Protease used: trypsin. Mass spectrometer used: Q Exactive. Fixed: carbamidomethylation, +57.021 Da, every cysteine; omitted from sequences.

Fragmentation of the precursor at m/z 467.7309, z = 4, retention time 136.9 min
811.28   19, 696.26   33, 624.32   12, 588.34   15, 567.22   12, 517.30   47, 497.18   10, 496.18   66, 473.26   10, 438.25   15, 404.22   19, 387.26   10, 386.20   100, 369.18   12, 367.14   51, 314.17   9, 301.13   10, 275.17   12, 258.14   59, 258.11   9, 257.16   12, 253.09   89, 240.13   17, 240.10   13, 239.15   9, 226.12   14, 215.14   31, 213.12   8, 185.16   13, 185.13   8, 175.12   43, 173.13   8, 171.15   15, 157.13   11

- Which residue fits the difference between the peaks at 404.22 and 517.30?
  The separation is 113.08, consistent with leucine or isoleucine (L/I) at residue mass 113.08.

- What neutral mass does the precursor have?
  With 1.00728 as the proton mass, (m/z − 1.00728) × 4 = 1866.894 Da.

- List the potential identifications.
  DHNEAEDKVIEALEQK 99%

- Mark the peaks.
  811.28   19 [b(7)], 696.26   33 [b(6)], 624.32   12 [?], 588.34   15 [y(5)], 567.22   12 [b(5)], 517.30   47 [y(4)], 497.18   10 [?], 496.18   66 [b(4)], 473.26   10 [?], 438.25   15 [?], 404.22   19 [y(3)], 387.26   10 [?], 386.20   100 [y(3)-18], 369.18   12 [?], 367.14   51 [b(3)], 314.17   9 [?], 301.13   10 [?], 275.17   12 [y(2)], 258.14   59 [y(2)-17], 258.11   9 [internal EQ], 257.16   12 [y(2)-18], 253.09   89 [b(2)], 240.13   17 [?], 240.10   13 [internal EQ-18], 239.15   9 [?], 226.12   14 [?], 215.14   31 [?], 213.12   8 [?], 185.16   13 [?], 185.13   8 [internal AL], 175.12   43 [?], 173.13   8 [?], 171.15   15 [?], 157.13   11 [internal AL-28]

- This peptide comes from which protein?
  ATP synthase subunit b (THAPSDRAFT_24864, B8CCH4, Thalassiosira pseudonana), residues 95 to 110.

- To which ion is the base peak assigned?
  At m/z 386.20 the ion is y(3)-18, which denotes the last 3 residues (EQK), charge 1+ after loss of water.

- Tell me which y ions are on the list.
  y2, y3, y4 and y5.

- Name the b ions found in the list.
  b2, b3, b4, b5, b6 and b7.